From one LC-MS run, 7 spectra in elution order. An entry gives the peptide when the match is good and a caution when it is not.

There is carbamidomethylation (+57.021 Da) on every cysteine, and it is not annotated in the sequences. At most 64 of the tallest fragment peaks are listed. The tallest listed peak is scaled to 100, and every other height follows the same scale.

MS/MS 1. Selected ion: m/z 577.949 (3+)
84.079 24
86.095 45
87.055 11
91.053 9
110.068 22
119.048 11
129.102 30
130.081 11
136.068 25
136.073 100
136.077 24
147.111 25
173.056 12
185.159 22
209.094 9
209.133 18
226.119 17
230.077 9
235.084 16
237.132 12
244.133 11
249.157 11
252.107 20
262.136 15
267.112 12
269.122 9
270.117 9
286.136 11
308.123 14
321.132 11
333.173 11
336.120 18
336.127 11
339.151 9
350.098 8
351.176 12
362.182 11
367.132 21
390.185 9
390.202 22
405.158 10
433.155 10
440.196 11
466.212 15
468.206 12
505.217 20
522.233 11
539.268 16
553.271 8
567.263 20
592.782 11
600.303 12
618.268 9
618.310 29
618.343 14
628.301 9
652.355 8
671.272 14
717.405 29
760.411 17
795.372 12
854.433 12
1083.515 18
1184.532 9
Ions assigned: y(1) +K = 147.111, y(2) +D = 262.136, y(3) +A = 333.173, y(4) +G = 390.202, y(5) +D = 505.217, y(6) +I = 618.310, y(7) +V = 717.405, y(8) +H = 854.433, y(10) +N(+0.98)N = 1083.515, y(11) +T = 1184.532, y(11)^2 = 592.782, b(2) +DG = 173.056, b(3) +Y = 336.120, y(1)-H2O = 129.102, y(2)-H2O = 244.133, y(6)-H2O = 600.303, a(3) = 308.123, int. IDG = 286.136, int. NHV = 351.176, int. N(+0.98)NH = 367.132, int. N(+0.98)NHV = 466.212, immonium K-NH3 = 84.079, immonium L/I = 86.095, immonium N = 87.055, immonium H = 110.068, immonium Y = 136.077
Putative IDs:
  DGYIVTN(+0.98)NHVIDGADK (low)
  DGYIVTNN(+0.98)HVIDGADK (low)

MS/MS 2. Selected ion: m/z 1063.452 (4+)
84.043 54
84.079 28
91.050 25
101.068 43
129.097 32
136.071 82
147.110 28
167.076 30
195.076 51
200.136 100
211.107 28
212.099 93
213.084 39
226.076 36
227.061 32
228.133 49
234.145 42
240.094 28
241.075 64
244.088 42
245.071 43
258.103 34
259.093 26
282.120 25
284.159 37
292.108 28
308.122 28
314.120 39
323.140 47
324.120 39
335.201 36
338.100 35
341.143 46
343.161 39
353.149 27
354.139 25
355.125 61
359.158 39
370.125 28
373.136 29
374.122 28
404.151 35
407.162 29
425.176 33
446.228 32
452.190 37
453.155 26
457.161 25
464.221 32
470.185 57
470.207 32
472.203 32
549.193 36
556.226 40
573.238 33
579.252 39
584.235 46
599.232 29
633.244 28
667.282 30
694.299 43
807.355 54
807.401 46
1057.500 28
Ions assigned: y(1) +K = 147.110, y(2) +S = 234.145, y(3) +T = 335.201, y(4) +E = 464.221, y(5) +D = 579.252, y(6) +D = 694.299, y(7) +I = 807.355, b(2) +NL = 228.133, b(3) +D = 343.161, b(4) +E = 472.203, y(4)-H2O = 446.228, b(2)-NH3 = 211.107, b(5)-NH3 = 584.235, a(2) = 200.136, int. ETQ-H2O = 341.143, int. NEE-H2O = 355.125, int. ETQ = 359.158, int. NEE = 373.136, int. DEE = 374.122, immonium E-H2O = 84.043, immonium K-NH3 = 84.079, immonium Q = 101.068
Putative IDs:
  NLDEETQELNEEDDQENNEYQEETQM(+15.99)DLIDDETSK isolated at M+2 (low)
  NLDEETQELN(+0.98)EEDDQENNEYQEETQM(+15.99)DLIDDETSK isolated at M+1 (very low)
  NLDEETQELNEEDDQENN(+0.98)EYQEETQM(+15.99)DLIDDETSK isolated at M+1 (very low)
  NLDEETQELNEEDDQEN(+0.98)NEYQEETQM(+15.99)DLIDDETSK isolated at M+1 (very low)

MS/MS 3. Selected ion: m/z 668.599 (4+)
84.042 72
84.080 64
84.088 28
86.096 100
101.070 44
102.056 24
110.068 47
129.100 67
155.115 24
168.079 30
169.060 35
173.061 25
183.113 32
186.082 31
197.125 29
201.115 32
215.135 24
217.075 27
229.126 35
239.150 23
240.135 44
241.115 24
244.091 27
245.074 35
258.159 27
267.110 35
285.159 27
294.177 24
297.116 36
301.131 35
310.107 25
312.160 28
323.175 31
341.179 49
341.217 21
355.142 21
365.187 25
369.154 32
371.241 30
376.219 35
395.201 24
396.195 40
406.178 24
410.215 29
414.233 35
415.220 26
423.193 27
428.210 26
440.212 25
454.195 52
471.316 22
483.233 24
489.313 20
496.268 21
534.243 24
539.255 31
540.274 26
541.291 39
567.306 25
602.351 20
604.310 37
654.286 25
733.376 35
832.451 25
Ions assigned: y(3) +TQK = 376.219, y(4) +L = 489.313, y(5) +D = 604.310, y(6) +E = 733.376, y(7) +V = 832.451, y(1)-H2O = 129.100, b(2)-H2O = 240.135, b(2)-NH3 = 241.115, b(3)-H2O = 341.179, b(5)-H2O = 541.291, b(8)-H2O^2 = 428.210, int. N(+0.98)GA = 244.091, int. LNG = 285.159, int. LQV = 341.217, immonium K-NH3 = 84.080, immonium L/I = 86.096, immonium Q = 101.070, immonium E = 102.056
Putative IDs:
  KETISAQN(+0.98)GAQGQLNGLQVEDLTQK (very low)
  KETISAQNGAQGQLN(+0.98)GLQVEDLTQK (very low)

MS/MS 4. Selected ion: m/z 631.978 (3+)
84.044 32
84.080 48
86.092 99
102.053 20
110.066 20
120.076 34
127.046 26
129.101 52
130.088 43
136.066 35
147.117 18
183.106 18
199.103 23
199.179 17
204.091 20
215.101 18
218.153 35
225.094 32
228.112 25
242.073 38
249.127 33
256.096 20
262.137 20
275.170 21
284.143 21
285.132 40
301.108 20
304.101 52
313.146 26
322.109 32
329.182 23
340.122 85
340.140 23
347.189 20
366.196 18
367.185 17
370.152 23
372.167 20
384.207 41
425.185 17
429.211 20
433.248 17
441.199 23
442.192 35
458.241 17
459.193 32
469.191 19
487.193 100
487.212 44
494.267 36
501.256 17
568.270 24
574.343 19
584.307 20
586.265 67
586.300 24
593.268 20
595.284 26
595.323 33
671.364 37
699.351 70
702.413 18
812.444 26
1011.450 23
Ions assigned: y(1) +K = 147.117, y(2) +A = 218.153, y(3) +E = 347.189, y(4) +F = 494.267, y(5) +T = 595.323, y(9) = 1011.450, b(3) +DSH = 340.122, b(4) +F = 487.193, b(5) +V = 586.265, b(6) +I = 699.351, b(7) +L = 812.444, y(1)-H2O = 129.101, y(1)-NH3 = 130.088, y(3)-H2O = 329.182, b(3)-H2O = 322.109, b(4)-H2O = 469.191, b(5)-H2O = 568.270, b(8)-H2O^2 = 433.248, a(6) = 671.364, int. SHF = 372.167, int. HFV = 384.207, immonium E-H2O = 84.044, immonium K-NH3 = 84.080
Putative IDs:
  DSHFVILAEDGN(+0.98)TFEAK (low)
  DSHFVILAEDGNTFEAK isolated at M+1 (low)

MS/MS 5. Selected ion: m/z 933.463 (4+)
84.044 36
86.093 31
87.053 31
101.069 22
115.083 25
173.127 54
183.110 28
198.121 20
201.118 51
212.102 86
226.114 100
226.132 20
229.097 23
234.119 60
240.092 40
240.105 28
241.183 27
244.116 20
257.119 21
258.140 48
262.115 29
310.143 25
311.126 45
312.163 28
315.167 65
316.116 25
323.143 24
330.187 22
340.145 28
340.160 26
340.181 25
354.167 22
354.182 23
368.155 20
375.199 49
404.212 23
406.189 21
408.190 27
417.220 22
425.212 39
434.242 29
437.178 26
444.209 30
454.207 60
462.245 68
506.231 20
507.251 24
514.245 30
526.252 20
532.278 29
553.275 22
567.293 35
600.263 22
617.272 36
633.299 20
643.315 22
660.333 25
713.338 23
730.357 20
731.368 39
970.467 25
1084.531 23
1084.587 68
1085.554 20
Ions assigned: y(7) = 713.338, y(9) +WA = 970.467, y(10)^2 +G = 514.245, b(3) +GLS = 258.140, b(4) +G = 315.167, b(9)^2 = 425.212, b(5)-H2O = 354.182, b(22)-H2O^2 = 1085.554
Putative IDs:
  GLSGGFSSRSLYSLGGARSISFN(+0.98)VASGSGWAGGYGFGR (very low)
  GLSGGFSSRSLYSLGGARSISFNVASGSGWAGGYGFGR isolated at M+1 (very low)

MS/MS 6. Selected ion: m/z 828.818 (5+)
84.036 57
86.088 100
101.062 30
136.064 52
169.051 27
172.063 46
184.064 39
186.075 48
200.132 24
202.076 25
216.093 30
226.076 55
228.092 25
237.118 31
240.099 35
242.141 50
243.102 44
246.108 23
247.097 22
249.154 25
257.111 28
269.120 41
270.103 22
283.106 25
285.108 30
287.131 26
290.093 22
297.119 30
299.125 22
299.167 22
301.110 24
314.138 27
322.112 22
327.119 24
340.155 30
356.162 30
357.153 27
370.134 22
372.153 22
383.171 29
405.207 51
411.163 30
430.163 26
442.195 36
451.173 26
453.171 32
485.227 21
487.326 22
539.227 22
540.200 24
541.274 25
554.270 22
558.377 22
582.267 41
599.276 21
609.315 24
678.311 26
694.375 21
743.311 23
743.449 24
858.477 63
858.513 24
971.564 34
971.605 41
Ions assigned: y(4) = 487.326, y(5) +A = 558.377, y(7) +NA = 743.449, y(8) +N(+0.98) = 858.477, y(9) +L = 971.564, b(5)-NH3 = 370.134, b(9)-H2O = 743.311
Putative IDs:
  NGASGTSDATGQNGQTYSQSAIQYLQGQQNILN(+0.98)NAANLLK (low)

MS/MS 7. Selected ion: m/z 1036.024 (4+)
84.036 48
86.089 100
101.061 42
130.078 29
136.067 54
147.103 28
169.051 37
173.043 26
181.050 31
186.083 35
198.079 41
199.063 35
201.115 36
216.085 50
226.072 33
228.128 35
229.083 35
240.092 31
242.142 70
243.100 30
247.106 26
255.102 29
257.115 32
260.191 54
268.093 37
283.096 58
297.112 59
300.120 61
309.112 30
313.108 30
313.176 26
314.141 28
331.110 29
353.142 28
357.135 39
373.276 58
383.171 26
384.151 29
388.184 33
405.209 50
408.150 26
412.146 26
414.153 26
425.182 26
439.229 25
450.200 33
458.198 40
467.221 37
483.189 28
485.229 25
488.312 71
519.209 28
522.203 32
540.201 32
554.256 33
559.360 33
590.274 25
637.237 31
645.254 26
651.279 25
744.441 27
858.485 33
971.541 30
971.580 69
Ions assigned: y(2) +LK = 260.191, y(3) +L = 373.276, y(4) +N(+0.98) = 488.312, y(5) +A = 559.360, y(7) +NA = 744.441, y(8) +N = 858.485, y(9) +L = 971.541
Putative IDs:
  NGSSGASGATGSDGQTYSTQAIQYLQRQQNILNNAAN(+0.98)LLK (low)

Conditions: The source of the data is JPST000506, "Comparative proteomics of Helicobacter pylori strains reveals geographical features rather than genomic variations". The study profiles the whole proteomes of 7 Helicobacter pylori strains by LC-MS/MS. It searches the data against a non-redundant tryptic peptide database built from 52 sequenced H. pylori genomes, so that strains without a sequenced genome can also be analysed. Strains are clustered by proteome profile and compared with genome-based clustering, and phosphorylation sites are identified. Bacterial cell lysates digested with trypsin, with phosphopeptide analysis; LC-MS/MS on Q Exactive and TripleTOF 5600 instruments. Sample details: organism: Helicobacter pylori. Enzymatic digestion was performed using trypsin.